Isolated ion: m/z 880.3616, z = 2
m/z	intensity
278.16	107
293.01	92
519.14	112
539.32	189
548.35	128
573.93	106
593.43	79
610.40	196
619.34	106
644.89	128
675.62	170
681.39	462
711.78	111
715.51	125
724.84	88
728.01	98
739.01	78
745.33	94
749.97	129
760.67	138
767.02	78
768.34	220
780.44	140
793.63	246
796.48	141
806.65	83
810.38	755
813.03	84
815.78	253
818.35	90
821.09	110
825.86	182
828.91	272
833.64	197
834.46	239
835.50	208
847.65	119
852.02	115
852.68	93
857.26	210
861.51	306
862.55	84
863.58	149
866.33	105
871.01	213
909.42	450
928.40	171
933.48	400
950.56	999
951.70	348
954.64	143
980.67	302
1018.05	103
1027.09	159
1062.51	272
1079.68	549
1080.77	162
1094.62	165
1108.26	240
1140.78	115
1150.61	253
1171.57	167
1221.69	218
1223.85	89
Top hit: EMEENFAVEAANYQD (confidence 99%)
Modified residues: none
Formula: C74H106N18O30S
Calculated monoisotopic mass: 1758.7043 Da
Precursor mass error: +2.5 ppm
Matched intensity: 47%
Species: Homo sapiens
Cleavage: one end was not made by the enzyme
Order not shown by the fragments: E1-F6, N12-D15
Assignments:
278.16	107	?
293.01	92	?
519.14	112	?
539.32	189	y4
548.35	128	?
573.93	106	?
593.43	79	y5-NH3
610.40	196	y5
619.34	106	?
644.89	128	?
675.62	170	?
681.39	462	y6
711.78	111	?
715.51	125	?
724.84	88	?
728.01	98	?
739.01	78	?
745.33	94	?
749.97	129	?
760.67	138	?
767.02	78	?
768.34	220	?
780.44	140	b6
793.63	246	?
796.48	141	?
806.65	83	?
810.38	755	y7
813.03	84	?
815.78	253	?
818.35	90	?
821.09	110	?
825.86	182	?
828.91	272	?
833.64	197	?
834.46	239	b7-NH3
835.50	208	?
847.65	119	?
852.02	115	?
852.68	93	?
857.26	210	?
861.51	306	?
862.55	84	?
863.58	149	?
866.33	105	?
871.01	213	?
909.42	450	y8
928.40	171	?
933.48	400	b8-NH3
950.56	999	b8
951.70	348	b8 13C
954.64	143	?
980.67	302	y9
1018.05	103	?
1027.09	159	?
1062.51	272	b9-NH3
1079.68	549	b9
1080.77	162	b9 13C
1094.62	165	?
1108.26	240	?
1140.78	115	?
1150.61	253	b10
1171.57	167	?
1221.69	218	b11
1223.85	89	?

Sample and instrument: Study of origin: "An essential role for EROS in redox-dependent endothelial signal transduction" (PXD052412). Sample source (organism): Homo sapiens. Conditions of this sample: strain: HUVEC; material: cells. Enzyme used for proteolysis: trypsin. Fragmentation: CID; instrument: LTQ Orbitrap Elite. Fragment m/z values are accurate only to about 0.5.